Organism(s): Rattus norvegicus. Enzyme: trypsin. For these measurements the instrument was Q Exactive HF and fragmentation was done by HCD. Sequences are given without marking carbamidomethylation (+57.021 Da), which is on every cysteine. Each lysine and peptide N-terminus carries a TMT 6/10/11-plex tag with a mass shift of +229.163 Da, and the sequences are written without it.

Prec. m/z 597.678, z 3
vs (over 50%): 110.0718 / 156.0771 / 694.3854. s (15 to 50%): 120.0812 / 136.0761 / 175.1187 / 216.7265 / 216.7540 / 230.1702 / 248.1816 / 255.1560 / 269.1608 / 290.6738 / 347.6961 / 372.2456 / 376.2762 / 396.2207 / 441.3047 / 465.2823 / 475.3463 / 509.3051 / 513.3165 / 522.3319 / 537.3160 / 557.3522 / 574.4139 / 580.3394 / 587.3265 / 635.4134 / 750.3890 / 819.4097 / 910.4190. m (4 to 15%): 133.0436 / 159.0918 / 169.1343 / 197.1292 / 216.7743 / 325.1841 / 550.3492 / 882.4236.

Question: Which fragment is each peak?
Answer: 376.2762 -> y1 +K, 475.3463 -> y2 +V, 574.4139 -> y3 +V, 441.3047 -> y6++ +PPI, 587.3265 -> b3 +EDL, 750.3890 -> b4 +Y, 910.4190 -> b5 +C, 882.4236 -> a5, 133.0436 -> Imm-C(cam), 136.0761 -> Imm-Y, 230.1702 -> cleaved tag

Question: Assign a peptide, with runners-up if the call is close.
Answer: EDLYCPPIVVK [99%]

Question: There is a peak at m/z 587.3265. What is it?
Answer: The peak at m/z 587.3265 comes from b3, that is, the first 3 residues (EDL), charge 1+.

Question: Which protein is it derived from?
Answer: Dysferlin (Dysf, A0A0G2K7B6), residues 1427 to 1437.

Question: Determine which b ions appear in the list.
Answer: b3, b4 and b5.